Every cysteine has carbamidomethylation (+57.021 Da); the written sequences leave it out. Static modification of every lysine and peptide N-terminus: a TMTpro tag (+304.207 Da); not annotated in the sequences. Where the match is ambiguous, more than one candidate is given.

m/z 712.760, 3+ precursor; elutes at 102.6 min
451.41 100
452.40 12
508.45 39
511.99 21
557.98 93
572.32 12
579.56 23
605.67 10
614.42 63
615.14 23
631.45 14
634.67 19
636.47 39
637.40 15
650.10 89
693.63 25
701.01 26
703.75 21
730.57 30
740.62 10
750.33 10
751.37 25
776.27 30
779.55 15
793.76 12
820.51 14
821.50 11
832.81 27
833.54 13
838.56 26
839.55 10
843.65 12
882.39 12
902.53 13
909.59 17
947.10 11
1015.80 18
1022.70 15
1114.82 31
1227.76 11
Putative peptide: NVIVN[+0.9840]GLVLASDGQK
Posterior probability: 0.95
Modifications: deamidation on N5; Theoretical neutral mass: 2135.2447 Da; Matched intensity: 77%; Cleavages seen: 11 of 14; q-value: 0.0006; Protein's organism: Homo sapiens; Order taken from the database: N1-I3, N5-G6
Peak assignments:
| m/z | ion |
|---|---|
| 451.41 | y1 |
| 452.40 | y1 13C |
| 508.45 | b7^2 |
| 511.99 | y7^2 |
| 557.98 | b8^2 |
| 579.56 | y2 |
| 605.67 | b9-18^2 |
| 614.42 | b9^2 or b3-17 |
| 631.45 | b3 |
| 636.47 | y3 |
| 637.40 | y3 13C |
| 650.10 | b10^2 |
| 693.63 | b11^2 |
| 730.57 | b4 |
| 751.37 | y4 or b12^2 |
| 779.55 | b13^2 |
| 820.51 | y5-18 |
| 838.56 | y5 |
| 839.55 | y5 13C |
| 843.65 | b14^2 |
| 902.53 | b6 |
| 909.59 | y6 |
| 1015.80 | b7 |
| 1022.70 | y7 |
| 1114.82 | b8 |
| 1227.76 | b9 |

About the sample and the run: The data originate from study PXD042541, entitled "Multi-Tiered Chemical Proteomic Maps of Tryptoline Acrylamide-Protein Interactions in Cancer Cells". Organism of origin: Homo sapiens. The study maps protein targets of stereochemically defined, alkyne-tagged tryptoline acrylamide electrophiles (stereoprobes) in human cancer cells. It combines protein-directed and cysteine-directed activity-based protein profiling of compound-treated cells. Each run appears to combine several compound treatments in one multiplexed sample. Experimental condition: strain: Ramos; material: cells. Digestion protease: trypsin. Peptide fragmentation: CID. Fragment tolerance: 0.5 m/z.